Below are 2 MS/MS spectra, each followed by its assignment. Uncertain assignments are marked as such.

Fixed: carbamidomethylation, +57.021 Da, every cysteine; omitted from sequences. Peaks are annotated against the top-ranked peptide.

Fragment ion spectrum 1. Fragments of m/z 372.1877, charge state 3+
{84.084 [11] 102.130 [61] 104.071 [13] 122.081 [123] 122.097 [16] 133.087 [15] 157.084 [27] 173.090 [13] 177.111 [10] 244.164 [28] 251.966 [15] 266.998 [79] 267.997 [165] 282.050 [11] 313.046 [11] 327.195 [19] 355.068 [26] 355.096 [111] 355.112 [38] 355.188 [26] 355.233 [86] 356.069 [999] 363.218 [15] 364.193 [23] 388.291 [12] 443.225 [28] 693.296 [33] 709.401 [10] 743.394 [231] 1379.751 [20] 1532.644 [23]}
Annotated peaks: -
Suggested sequence: unassigned
Precursor neutral mass: 1113.541 Da

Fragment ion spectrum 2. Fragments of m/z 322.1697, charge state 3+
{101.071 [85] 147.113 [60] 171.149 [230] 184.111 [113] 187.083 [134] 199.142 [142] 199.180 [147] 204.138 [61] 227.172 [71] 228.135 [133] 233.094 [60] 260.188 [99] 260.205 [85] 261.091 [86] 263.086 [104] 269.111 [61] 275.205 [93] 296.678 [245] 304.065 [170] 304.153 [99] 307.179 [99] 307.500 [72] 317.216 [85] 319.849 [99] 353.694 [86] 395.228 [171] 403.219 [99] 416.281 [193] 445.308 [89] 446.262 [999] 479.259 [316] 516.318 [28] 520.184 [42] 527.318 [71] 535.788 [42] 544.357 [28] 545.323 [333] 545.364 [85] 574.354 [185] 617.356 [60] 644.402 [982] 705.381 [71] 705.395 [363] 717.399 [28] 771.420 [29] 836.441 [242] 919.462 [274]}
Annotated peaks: 705.395 y6; 836.441 y7; 101.071 a1; 260.205 y2; 147.113 y1
Suggested sequence: QMDAKMLK
Confidence in the match: 75%
Other contenders: FELEEGLK (5%)
More than one peptide fits the precursor and some of the fragments.
Precursor neutral mass: 963.487 Da

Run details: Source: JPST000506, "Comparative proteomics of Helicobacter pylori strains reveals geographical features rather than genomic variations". Sample details: organism: Helicobacter pylori. Protease for the digest: trypsin.